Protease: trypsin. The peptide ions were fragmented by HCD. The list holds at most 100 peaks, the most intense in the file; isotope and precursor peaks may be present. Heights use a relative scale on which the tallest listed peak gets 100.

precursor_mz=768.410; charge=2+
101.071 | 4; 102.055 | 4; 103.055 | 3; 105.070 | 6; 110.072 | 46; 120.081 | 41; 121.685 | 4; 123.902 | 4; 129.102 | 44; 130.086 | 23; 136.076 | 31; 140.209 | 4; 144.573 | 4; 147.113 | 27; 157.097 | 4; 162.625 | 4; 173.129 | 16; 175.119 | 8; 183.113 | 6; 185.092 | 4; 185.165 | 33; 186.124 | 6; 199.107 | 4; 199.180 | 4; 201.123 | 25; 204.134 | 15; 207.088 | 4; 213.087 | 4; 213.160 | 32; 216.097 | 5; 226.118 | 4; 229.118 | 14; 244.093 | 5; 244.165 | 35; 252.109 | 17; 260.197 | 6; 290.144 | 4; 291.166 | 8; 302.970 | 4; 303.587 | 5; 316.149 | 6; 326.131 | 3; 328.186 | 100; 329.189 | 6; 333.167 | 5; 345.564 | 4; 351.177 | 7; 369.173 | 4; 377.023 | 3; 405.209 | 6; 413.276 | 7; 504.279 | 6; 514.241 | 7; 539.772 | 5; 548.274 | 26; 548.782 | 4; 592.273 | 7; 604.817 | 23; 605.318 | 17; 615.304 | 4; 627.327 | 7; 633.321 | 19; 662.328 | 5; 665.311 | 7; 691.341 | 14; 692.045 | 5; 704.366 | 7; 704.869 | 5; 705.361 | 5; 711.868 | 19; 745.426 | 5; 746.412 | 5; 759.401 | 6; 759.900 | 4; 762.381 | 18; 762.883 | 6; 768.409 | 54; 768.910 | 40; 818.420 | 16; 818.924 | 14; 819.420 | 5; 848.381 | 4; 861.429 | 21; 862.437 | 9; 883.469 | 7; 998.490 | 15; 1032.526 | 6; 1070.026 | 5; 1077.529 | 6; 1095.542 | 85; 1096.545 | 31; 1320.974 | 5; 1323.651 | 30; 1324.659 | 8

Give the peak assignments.
147.113,y1+ +K
204.134,y2+ +G
291.166,y3+ +S
405.209,y4+ +N
504.279,y5+ +V
633.321,y6+ +E
883.469,y8+ +HI
998.490,y9+ +D
1095.542,y10+ +P
548.274,y10++
604.817,y11++ +L
1323.651,y12+ +D
662.328,y12++
711.868,y13++ +V
213.160,b2+ +IV
328.186,b3+ +D
1032.526,b9+
129.102,y1-H2O+
130.086,y1-NH3+
186.124,y2-H2O+
615.304,y6-H2O+
1077.529,y10-H2O+
185.165,a2+
759.401,prec-H2O++
768.409,prec++
185.092,internal PD-CO
201.123,internal DL-CO
213.087,internal PD
229.118,internal DL
592.273,internal PDHIE
691.341,internal PDHIEV
102.055,immonium E
110.072,immonium H
329.189,b3+ isotope
605.318,y11++ isotope
759.900,prec-H2O++ isotope
768.910,prec++ isotope
1096.545,y10+ isotope
1324.659,y12+ isotope

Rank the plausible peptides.
IVDLPDHIEVNSGK (high)

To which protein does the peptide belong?
Angiopoietin-1 receptor (TEK, Q02763), residues 352 to 365.

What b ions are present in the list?
b2, b3 and b9.